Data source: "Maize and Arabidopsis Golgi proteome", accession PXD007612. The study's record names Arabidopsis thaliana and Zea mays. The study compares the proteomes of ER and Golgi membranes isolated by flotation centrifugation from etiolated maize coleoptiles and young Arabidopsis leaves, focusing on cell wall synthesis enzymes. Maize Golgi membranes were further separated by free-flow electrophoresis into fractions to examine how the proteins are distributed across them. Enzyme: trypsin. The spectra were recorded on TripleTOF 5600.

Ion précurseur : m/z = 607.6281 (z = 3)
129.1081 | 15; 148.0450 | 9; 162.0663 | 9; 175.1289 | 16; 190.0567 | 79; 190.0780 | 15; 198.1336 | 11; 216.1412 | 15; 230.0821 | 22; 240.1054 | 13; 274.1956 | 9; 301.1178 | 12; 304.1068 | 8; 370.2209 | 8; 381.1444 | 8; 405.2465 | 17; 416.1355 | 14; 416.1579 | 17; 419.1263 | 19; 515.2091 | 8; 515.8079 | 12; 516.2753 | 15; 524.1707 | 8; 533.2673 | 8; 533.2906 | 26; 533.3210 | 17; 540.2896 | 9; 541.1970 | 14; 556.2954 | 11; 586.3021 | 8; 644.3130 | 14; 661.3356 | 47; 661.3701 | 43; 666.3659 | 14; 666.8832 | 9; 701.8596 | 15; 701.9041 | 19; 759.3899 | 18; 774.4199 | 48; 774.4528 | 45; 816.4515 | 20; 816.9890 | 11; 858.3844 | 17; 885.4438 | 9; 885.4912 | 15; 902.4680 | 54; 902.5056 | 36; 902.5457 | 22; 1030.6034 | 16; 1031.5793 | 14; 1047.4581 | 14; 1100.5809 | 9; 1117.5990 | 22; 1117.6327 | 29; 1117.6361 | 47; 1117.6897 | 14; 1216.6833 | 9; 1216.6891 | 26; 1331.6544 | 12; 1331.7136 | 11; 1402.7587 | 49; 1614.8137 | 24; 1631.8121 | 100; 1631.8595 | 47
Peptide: (+42.01)-M(+15.99)NDADVSKQIQQMVR 99%
Mods: acetylation on the N-terminus and oxidation on M1
Molecular formula: C73H125N23O27S2
Monoisotopic mass: 1819.8557 Da
Precursor error: +3.7 ppm
Intensity explained: 52%
Bonds covered: 13 of 14
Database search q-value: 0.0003
Observed mass: 1819.862 Da
Stretches of unproven order: V14-R15
Assignments: b1 at 190.0567 | internal ND at 230.0821 | y2 at 274.1956 | internal NDA at 301.1178 | b2 at 304.1068 | y3 at 405.2465 | b3 at 419.1263 | b9-H2O²⁺ at 515.2091 | y8²⁺ at 515.8079 | y4-NH3 at 516.2753 | y4 at 533.2906 | b5-CH4SO at 541.1970 | prec-CH4SO³⁺ at 586.3021 | y5-NH3 at 644.3130 | y5 at 661.3356 | y11²⁺ at 666.3659 | y12²⁺ at 701.8596 | y13²⁺ at 759.3899 | y6 at 774.4199 | y7-NH3 at 885.4438 | y7 at 902.5056 | y8 at 1030.6034 | b9 at 1047.4581 | y9-NH3 at 1100.5809 | y9 at 1117.5990 | y10 at 1216.6833 | y11 at 1331.7136 | y12 at 1402.7587 | y14-NH3 at 1614.8137 | y14 at 1631.8121